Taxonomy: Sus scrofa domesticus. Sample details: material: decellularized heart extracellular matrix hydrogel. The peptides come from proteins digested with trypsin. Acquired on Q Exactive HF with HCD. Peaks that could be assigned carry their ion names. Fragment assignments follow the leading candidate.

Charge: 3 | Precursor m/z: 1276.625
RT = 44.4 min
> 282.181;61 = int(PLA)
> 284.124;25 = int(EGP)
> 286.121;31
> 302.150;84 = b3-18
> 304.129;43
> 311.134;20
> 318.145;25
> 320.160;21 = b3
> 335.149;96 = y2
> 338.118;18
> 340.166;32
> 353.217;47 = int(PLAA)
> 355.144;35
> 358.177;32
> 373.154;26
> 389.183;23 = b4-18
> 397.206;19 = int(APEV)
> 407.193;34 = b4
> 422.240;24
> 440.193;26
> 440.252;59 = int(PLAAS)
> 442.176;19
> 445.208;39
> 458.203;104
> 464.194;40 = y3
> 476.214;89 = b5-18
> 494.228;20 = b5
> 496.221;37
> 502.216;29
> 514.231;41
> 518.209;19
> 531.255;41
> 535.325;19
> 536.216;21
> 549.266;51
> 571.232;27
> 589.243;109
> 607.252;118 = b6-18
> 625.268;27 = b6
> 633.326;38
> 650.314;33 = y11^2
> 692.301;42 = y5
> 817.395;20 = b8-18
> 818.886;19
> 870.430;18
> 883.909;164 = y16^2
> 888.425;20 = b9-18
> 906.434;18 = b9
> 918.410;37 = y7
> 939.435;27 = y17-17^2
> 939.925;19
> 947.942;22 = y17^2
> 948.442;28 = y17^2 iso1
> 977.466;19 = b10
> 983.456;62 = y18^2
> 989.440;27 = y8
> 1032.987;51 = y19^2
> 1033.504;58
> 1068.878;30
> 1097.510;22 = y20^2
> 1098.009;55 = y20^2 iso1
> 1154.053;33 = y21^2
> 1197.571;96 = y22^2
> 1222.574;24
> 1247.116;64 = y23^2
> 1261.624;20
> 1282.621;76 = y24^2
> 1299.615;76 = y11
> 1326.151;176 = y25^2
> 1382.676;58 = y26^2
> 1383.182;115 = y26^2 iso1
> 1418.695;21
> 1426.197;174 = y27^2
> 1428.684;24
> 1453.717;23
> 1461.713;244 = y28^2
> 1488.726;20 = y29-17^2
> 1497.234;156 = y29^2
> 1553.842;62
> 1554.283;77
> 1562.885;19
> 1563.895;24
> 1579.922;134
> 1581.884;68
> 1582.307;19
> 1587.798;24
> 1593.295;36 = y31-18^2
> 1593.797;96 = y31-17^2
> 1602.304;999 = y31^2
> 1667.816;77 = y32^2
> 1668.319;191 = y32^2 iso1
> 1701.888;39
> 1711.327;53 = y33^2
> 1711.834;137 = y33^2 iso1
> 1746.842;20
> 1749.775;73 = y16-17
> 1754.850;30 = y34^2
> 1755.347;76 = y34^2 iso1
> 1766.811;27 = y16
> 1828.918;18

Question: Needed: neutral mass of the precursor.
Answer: 3826.853 Da, the result of (m/z minus 1.00728) times 3.

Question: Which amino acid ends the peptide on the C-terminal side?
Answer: R (arginine).

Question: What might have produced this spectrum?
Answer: ATFSSMPLAASISAVSLEVAQPGPSEGPRAPEVEEC(+57.02)R
Match confidence: confident

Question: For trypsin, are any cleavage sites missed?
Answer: 1, namely after R29.

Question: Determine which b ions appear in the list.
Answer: b3, b4, b5, b6, b9 and b10.

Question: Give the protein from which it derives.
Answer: Basement membrane-specific heparan sulfate proteoglycan core protein (A0A481BCW8), residues 1499 to 1535; it is shared, with other genes numbering 14.

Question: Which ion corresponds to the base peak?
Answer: Assignment for m/z 1602.304: y31^2, i.e. the last 31 residues (PLAASISAVSLEVAQPGPSEGPRAPEVEECR), charge 2+.